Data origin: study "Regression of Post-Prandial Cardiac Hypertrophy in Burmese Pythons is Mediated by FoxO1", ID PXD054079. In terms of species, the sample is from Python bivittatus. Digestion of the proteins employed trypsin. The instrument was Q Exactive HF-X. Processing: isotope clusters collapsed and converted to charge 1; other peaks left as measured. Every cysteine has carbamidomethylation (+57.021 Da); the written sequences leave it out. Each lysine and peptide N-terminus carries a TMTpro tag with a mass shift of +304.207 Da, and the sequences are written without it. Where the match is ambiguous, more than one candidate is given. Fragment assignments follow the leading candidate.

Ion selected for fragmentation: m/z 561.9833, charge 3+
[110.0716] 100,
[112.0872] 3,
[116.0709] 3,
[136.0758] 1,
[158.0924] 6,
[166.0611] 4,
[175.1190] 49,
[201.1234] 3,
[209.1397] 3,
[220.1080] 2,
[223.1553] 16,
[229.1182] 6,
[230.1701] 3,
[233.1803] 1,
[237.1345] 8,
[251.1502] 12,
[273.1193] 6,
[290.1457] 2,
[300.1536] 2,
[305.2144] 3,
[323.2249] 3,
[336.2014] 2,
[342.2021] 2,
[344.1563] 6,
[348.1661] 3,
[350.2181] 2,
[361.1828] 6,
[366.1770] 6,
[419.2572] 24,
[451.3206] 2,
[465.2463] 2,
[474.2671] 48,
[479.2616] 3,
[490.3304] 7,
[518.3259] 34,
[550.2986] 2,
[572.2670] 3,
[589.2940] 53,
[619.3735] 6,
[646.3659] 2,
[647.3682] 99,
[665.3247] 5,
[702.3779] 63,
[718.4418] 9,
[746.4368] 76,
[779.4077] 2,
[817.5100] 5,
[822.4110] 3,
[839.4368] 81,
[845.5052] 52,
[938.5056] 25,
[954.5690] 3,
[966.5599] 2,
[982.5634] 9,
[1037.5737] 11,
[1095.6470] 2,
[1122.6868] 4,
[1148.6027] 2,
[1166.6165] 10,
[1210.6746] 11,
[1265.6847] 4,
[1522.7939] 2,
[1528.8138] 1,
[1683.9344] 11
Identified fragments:
y1	175.12
y2	290.15
y3	361.18
y4	474.27
y5	589.29
y6	702.38
y7	839.44
y8	938.51
y9	1037.57
y10	1166.62
y11	1265.68
b1	419.26
b2	518.33
b3	647.37
b4	746.44
b5	845.51
b6	982.56
b7	1095.65
b8	1210.67
y1-NH3	158.09
y2-NH3	273.12
y3-NH3	344.16
y5-NH3	572.27
y7-NH3	822.41
y10-H2O	1148.60
a2	490.33
a3	619.37
a4	718.44
a5	817.51
a6	954.57
prec	1683.93
int VE-CO	201.12
int VH-CO	209.14
int HI-CO	223.16
int VE	229.12
int VH	237.13
int HI	251.15
int DIA	300.15
int VVH	336.20
int IDI	342.20
int VHI	350.22
int HID	366.18
int EVVH	465.25
int HIDI	479.26
imm H	110.07
imm R-NH3	112.09
cleaved tag	305.21
Best candidate: NVEVVHIDIADR
Conf.: 0.99
Chemical formula: C67[13C]7H123N19[15N]2O23; Calculated mass: 1682.9276 Da; Mass error: +0.3 ppm; Intensity explained: 95%; Bond coverage: 11 of 11; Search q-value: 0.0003; Source protein: Phosphatidylinositol transfer protein beta isoform (LOC103050265, A0A9F3QVG6); Location: 62-73; Taxon: Python bivittatus; Observed mass: 1682.928 Da